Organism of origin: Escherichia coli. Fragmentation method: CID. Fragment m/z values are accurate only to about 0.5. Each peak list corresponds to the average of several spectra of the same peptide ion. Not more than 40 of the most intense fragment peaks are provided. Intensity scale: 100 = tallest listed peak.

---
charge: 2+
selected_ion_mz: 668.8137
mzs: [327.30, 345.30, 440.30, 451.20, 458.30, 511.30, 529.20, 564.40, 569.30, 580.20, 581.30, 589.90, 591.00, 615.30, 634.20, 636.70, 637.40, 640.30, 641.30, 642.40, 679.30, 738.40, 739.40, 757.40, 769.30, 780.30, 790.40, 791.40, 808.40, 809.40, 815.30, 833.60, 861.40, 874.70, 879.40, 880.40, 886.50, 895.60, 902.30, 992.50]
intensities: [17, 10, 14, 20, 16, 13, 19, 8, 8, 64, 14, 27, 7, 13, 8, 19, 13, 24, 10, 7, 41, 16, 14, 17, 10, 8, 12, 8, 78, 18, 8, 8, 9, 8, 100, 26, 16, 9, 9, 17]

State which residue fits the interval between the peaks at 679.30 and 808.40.
A residue mass of 129.04, that of glutamate (E), matches the observed gap of 129.10.

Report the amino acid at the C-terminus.
R, that is, arginine.

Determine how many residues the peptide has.
The peptide has 11 residues.

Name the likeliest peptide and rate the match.
ASWLAEVEEM[+15.9949]R (prob. 99%)

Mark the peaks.
b3	345.30
b4-H2O or y7^2+	440.30
y3	451.20
b4	458.30
b5-H2O	511.30
b5	529.20
y4	580.20
y4 iso1	581.30
y9^2+	589.90
b6-H2O	640.30
b6-H2O iso1	641.30
y5	679.30
b7	757.40
y6-H2O	790.40
y6	808.40
y6 iso1	809.40
y7-H2O	861.40
y7	879.40
y7 iso1	880.40
b8	886.50
y8	992.50

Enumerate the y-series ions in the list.
y3, y4, y5, y6, y7, y8 and y9.